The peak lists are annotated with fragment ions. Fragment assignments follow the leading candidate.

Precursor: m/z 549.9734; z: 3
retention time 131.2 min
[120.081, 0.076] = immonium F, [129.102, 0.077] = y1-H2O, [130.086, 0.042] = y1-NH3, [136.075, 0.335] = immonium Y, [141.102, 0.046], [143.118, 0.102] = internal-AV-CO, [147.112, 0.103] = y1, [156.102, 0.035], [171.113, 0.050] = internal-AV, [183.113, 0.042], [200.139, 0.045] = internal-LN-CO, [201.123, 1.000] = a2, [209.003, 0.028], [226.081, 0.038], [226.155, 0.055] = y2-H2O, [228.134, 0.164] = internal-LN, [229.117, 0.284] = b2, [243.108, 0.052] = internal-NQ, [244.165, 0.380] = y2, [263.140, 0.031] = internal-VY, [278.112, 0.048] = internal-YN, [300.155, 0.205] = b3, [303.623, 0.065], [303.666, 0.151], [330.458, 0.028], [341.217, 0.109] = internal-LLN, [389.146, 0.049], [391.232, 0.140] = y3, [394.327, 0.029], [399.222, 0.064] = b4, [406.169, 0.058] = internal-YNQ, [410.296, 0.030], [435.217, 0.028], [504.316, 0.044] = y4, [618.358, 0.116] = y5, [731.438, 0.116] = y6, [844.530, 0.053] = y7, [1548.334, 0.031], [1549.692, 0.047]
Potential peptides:
1) DLAVYNQLLNIFPK | very strong
Chemical formula: C78H122N18O21
Mass error: -2.9 ppm
Bonds covered: 10 of 13
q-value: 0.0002
Protein: Evolutionarily conserved signaling intermediate in Toll pathway, mitochondrial (ECSIT, Q9BQ95)
Residues: 125-138
Protein's organism: Homo sapiens
Precursor neutral mass: 1646.898 Da
Residues the ladder does not order: D1-L2, Y5-Q7

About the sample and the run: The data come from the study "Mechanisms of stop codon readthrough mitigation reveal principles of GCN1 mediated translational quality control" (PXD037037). Organisms in this study: Caenorhabditis elegans and Homo sapiens. Digestion enzyme: trypsin. Acquired on Q Exactive HF with HCD.